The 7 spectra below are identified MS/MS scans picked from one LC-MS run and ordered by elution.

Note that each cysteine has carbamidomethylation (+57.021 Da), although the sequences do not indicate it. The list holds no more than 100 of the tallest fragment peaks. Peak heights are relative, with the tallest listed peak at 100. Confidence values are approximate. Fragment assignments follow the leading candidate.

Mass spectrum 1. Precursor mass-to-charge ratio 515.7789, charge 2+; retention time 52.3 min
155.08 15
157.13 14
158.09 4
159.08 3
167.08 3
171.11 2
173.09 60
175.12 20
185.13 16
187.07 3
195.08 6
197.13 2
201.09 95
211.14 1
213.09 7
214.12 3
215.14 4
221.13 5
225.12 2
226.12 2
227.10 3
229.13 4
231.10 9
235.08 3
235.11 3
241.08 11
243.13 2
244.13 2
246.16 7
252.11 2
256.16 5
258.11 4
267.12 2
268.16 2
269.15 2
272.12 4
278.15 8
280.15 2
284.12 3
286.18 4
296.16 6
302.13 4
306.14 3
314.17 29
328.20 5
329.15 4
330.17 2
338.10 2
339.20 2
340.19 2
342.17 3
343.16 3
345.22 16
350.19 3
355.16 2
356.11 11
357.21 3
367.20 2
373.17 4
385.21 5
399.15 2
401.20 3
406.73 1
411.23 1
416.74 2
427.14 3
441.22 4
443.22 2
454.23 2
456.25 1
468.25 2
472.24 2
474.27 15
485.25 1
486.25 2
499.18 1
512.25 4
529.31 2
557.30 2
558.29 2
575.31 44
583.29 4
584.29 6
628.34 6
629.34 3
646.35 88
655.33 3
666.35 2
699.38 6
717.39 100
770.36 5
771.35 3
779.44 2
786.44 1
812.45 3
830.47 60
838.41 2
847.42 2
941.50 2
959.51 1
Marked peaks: 157.13 internal-LA-CO, 158.09 y1-NH3+, 171.11 internal-VA, 173.09 a2+, 175.12 y1+, 185.13 internal-LA, 201.09 b2+, 213.09 internal-TE-H2O, 215.14 internal-EL-CO, 225.12 internal-EL-H2O, 226.12 internal-AAT-H2O, 229.13 y2-NH3+, 231.10 internal-TE, 243.13 internal-EL, 244.13 internal-AAT, 246.16 y2+, 256.16 internal-LAA, 284.12 internal-ATE-H2O, 286.18 a3+, 296.16 b3-H2O+, 302.13 internal-ATE, 314.17 b3+, 328.20 y3-NH3+, 330.17 internal-TEV, 345.22 y3+, 350.19 y7-H2O++, 357.21 a4+, 367.20 b4-H2O+, 373.17 internal-AATE, 385.21 b4+, 401.20 internal-ATEV, 406.73 y8-H2O++, 456.25 y4-H2O+, 474.27 y4+, 558.29 y5-NH3+, 575.31 y5+, 628.34 y6-H2O+, 646.35 y6+, 699.38 y7-H2O+, 717.39 y7+, 812.45 y8-H2O+, 830.47 y8+, 941.50 y9-H2O+, 959.51 y9+
Sequences that fit:
- AELAATEVAR	almost certain, 99%
Modifications: none
Elemental formula: C43H75N13O16
Theoretical neutral mass: 1029.5455 Da
Protein: Penicillin-binding protein 1A (mrca, Q5LQA6)
Species: Ruegeria pomeroyi
Order not fixed by the main ion series: none

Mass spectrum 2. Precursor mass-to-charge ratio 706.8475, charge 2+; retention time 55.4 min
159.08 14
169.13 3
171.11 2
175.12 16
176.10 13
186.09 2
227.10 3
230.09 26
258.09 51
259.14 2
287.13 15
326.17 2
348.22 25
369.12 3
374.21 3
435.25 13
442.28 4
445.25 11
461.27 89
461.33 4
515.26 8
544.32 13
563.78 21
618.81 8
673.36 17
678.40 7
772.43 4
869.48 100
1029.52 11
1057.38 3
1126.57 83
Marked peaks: 159.08 b2+, 171.11 internal-VA, 175.12 y1+, 186.09 internal-GQ, 230.09 internal-PC-CO, 258.09 internal-PC, 259.14 a3+, 287.13 b3+, 326.17 internal-PVE, 374.21 y3+, 435.25 y8++, 445.25 y4+, 515.26 y9++, 544.32 y5+, 563.78 y10++, 618.81 y11-H2O++, 673.36 y6+, 772.43 y7+, 869.48 y8+, 1029.52 y9+, 1126.57 y10+
Sequences that fit:
- TGQPCPVEVAAQR	almost certain, 99%
Modifications: only the fixed ones
Elemental formula: C58H97N19O20S
Theoretical neutral mass: 1411.6878 Da
Protein: Capsular polysaccharide export protein KpsC (kpsC, Q5LSL2)
Species: Ruegeria pomeroyi
Order not fixed by the main ion series: T1-G2, A11-Q12

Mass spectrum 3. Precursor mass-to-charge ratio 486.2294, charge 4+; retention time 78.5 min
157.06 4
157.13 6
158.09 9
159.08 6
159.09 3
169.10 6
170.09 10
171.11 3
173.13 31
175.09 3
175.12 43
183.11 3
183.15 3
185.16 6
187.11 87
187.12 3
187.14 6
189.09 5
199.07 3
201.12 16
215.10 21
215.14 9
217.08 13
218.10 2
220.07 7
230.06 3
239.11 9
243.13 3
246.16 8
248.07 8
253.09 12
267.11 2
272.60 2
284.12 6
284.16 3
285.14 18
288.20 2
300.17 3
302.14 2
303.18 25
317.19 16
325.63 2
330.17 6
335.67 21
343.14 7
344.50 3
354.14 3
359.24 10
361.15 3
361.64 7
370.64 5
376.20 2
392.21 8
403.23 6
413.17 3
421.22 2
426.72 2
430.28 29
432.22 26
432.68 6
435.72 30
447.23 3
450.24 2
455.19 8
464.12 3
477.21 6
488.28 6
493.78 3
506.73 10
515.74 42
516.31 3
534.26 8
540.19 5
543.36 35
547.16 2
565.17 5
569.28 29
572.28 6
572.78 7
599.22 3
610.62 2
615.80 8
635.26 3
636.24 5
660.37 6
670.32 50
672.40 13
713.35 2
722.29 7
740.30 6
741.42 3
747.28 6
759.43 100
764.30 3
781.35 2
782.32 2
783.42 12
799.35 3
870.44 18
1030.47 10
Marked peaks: 158.09 y1-NH3+, 175.12 y1+, 218.10 a2+, 246.16 y2+, 285.14 y5++, 303.18 y3+, 335.67 y6++, 343.14 internal-SLC-H2O, 354.14 internal-DHT, 361.15 internal-SLC, 392.21 y7++, 426.72 y8-H2O++, 432.22 y4+, 435.72 y8++, 506.73 y9-H2O++, 515.74 y9++, 569.28 y5+, 572.28 y10++, 572.78 y10++ isotope, 599.22 b5+, 615.80 y11++, 670.32 y6+, 782.32 b7-NH3+, 799.35 b7+, 870.44 y8+, 1030.47 y9+
Sequences that fit:
- NMDHTLSLCSITHEGAR	almost certain, 99%
Modifications: only the fixed ones
Elemental formula: C78H128N26O28S2
Theoretical neutral mass: 1940.8833 Da
Protein: Phosphonate monoester hydrolase, putative (SPOA0390, Q5LKJ1)
Species: Ruegeria pomeroyi
Order not fixed by the main ion series: N1-T5

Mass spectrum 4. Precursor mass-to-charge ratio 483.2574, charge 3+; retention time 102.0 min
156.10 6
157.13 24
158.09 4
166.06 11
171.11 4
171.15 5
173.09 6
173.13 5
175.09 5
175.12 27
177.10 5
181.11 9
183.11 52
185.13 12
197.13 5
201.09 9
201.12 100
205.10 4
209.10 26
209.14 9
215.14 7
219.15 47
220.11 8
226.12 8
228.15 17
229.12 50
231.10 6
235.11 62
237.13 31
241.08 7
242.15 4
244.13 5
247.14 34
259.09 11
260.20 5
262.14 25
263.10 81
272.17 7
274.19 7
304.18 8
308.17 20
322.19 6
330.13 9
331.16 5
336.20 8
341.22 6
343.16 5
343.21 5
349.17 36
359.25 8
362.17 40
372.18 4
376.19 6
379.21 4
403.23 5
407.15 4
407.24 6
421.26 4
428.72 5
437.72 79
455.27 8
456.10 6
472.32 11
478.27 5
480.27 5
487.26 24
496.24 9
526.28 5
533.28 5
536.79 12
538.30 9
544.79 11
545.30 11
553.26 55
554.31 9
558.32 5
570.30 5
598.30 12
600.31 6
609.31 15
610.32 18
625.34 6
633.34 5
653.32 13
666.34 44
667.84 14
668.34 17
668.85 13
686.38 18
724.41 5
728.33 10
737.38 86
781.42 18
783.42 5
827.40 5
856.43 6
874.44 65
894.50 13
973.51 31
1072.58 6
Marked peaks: 171.11 internal-IG, 175.09 y3++, 177.10 internal-GF-CO, 181.11 internal-HA-CO, 201.12 a2+, 205.10 internal-GF, 209.10 internal-HA, 209.14 internal-VH-CO, 219.15 internal-FV-CO, 229.12 b2+, 235.11 internal-FS, 237.13 internal-VH, 242.15 internal-AIG, 244.13 y2-H2O+, 247.14 internal-FV, 262.14 y2+, 263.10 internal-DF, 308.17 internal-VHA, 322.19 internal-HAI, 331.16 y3-H2O+, 336.20 internal-VVH, 349.17 y3+, 362.17 internal-DFV, 376.19 b3+, 379.21 internal-HAIG, 407.15 internal-GFSD, 407.24 internal-VVHA, 421.26 internal-VHAI, 428.72 y8-H2O++, 437.72 y8++, 487.26 y9++, 496.24 y4+, 536.79 y10++, 553.26 y5+, 610.32 y11++, 666.34 y6+, 667.84 y12++, 668.34 y12++ isotope, 737.38 y7+, 856.43 y8-H2O+, 874.44 y8+, 973.51 y9+, 1072.58 y10+
Sequences that fit:
- LDFVVHAIGFSDK	almost certain, 99%
Modifications: none
Elemental formula: C68H102N16O19
Theoretical neutral mass: 1446.7507 Da
Protein: Enoyl-[acyl-carrier-protein] reductase [NADH] (fabI-2, Q5LRI6)
Species: Ruegeria pomeroyi
Order not fixed by the main ion series: D12-K13
Likely co-fragmented peptide: LAEEIIKDYLSR [z=3] - 175.12 y1+, 185.13 b2+, 538.30 y4+, 653.32 y5+, 781.42 y6+, 894.50 y7+

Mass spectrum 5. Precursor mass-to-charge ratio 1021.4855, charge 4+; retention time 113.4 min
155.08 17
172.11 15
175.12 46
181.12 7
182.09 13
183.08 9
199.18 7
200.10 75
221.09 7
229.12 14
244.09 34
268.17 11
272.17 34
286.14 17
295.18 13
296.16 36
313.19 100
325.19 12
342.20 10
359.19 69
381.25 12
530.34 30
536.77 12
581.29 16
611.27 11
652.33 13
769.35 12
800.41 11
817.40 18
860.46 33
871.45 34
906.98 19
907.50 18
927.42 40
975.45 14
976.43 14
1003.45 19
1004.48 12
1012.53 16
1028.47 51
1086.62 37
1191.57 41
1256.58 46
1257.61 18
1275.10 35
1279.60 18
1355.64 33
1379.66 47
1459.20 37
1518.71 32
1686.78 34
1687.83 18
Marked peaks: 172.11 a2+, 182.09 b2-H2O+, 183.08 b2-NH3+, 200.10 b2+, 221.09 internal-GY, 229.12 internal-ID, 244.09 internal-DGA, 268.17 internal-PIG, 286.14 internal-IDG, 295.18 b3-H2O+, 296.16 b3-NH3+, 313.19 b3+, 342.20 internal-IID, 359.19 y3+, 581.29 b6-NH3+, 611.27 y5+, 652.33 b7-NH3+, 769.35 y7+, 800.41 b8+, 927.42 y9+, 1004.48 b10+, 1028.47 y10+, 1256.58 y12+, 1257.61 y36+++, 1355.64 y13+, 1379.66 y26++, 1518.71 y14+, 1686.78 y16+
Sequences that fit:
- QAIIDGAMFGYGTPIGTHFAPHNPAYVDLTGTSAHDPDK	highly likely, 90%
Modifications: none
Elemental formula: C183H268N48O57S
Theoretical neutral mass: 4081.9269 Da
Protein: Peptide/opine/nickel uptake family ABC transporter, periplasmic substrate-binding protein (SPO0101, Q5LWP6)
Species: Ruegeria pomeroyi
Order not fixed by the main ion series: Q1-A2, I4-M8, F9-G10, Y11-T13, P14-N23, P24-A25, D28-L29, G31-T32, S33-A34, H35-D36, P37-K39

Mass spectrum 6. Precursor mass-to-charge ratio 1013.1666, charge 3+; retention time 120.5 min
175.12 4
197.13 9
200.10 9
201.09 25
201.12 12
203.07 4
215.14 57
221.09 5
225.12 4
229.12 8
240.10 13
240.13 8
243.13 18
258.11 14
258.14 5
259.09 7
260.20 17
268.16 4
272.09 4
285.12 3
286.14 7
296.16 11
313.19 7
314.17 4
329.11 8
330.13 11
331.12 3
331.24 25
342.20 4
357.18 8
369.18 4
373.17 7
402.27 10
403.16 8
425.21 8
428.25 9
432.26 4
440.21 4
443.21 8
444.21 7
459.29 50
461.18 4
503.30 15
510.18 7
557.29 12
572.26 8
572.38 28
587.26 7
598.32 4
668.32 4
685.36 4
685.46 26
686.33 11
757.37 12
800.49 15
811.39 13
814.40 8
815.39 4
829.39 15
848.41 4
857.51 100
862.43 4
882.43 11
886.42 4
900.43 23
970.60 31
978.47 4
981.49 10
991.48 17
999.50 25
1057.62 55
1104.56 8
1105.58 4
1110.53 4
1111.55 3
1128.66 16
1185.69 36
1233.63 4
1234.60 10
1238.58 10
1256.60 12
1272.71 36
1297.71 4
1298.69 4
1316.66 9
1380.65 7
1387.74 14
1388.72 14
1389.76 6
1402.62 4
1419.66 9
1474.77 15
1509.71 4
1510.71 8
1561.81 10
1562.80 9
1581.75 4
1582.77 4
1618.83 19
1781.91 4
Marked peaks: 200.10 internal-GAA, 201.09 internal-AE, 201.12 internal-SL, 203.07 internal-SD, 215.14 a2+, 221.09 internal-YG, 225.12 b2-H2O+, 229.12 internal-VE, 240.10 internal-EQ-H2O, 240.13 internal-EK-H2O, 243.13 b2+, 258.11 internal-EQ, 258.14 internal-EK, 259.09 internal-EE, 260.20 y2+, 286.14 internal-LGD, 296.16 b3-H2O+, 313.19 internal-LGAA, 314.17 b3+, 330.13 internal-AEE, 331.12 internal-DSGA, 331.24 y3+, 342.20 internal-DIL, 357.18 internal-VEQ, 373.17 internal-SLGD, 402.27 y4+, 425.21 b4-H2O+, 428.25 internal-KEAV, 443.21 b4+, 459.29 y5+, 572.26 b5+, 572.38 y6+, 685.46 y7+, 800.49 y8+, 811.39 b7-H2O+, 829.39 b7+, 857.51 y9+, 882.43 b8-H2O+, 900.43 b8+, 970.60 y10+, 981.49 b9-H2O+, 999.50 b9+, 1057.62 y11+, 1110.53 b10-H2O+, 1128.66 y12+, 1185.69 y13+, 1233.63 y25++, 1238.58 b11-H2O+, 1256.60 b11+, 1272.71 y14+, 1380.65 b28-H2O++, 1387.74 y15+, 1402.62 b12-NH3+, 1419.66 b12+, 1474.77 y16+, 1561.81 y17+, 1618.83 y18+
Sequences that fit:
- EIAEEKEAVEQYGSSDSGASLGDILGAALK	almost certain, 99%
Modifications: none
Elemental formula: C129H209N33O51
Theoretical neutral mass: 3036.4775 Da
Protein: 30S ribosomal protein S1 (rpsA, Q5LVA0)
Species: Ruegeria pomeroyi
Order not fixed by the main ion series: E1-I2, K6-E7, E10-Q11, L29-K30

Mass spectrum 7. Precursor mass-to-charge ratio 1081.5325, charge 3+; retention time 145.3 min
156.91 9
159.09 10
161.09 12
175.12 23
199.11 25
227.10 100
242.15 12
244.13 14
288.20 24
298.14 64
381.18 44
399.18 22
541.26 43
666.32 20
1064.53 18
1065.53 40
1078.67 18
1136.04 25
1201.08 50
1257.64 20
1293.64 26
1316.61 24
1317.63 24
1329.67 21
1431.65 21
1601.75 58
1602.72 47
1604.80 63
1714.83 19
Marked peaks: 159.09 imm W, 161.09 a2+, 175.12 y1+, 244.13 internal-ATA, 298.14 internal-PEA, 399.18 internal-TPEA, 541.26 internal-PEATAA, 666.32 y5+, 1064.53 y9+, 1136.04 y20-NH3++, 1201.08 y21++, 1257.64 y22++, 1316.61 y11+, 1431.65 y12+, 1601.75 y14+, 1714.83 y15+
Sequences that fit:
- STPEATAAILQGMAWLGLDHDGEVISQFER	highly likely, 90%
Modifications: none
Elemental formula: C142H220N38O47S
Theoretical neutral mass: 3241.5714 Da
Protein: Glutamate--tRNA ligase 2 (gltX2, Q5LRH2)
Species: Ruegeria pomeroyi
Order not fixed by the main ion series: S1-A8, L10-W15, G17-L18, H20-D21, G22-I25, S26-E29

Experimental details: The study's record names Alteromonas macleodii and Ruegeria pomeroyi DSS-3. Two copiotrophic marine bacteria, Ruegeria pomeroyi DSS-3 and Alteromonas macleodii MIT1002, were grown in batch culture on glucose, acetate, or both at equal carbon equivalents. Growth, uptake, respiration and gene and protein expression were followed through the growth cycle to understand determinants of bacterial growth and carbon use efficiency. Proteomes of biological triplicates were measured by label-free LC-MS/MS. Sample details: strain: DSS-3; material: cells; medium: acetate. The digestion used trypsin. What were the spectra measured on? Orbitrap Fusion.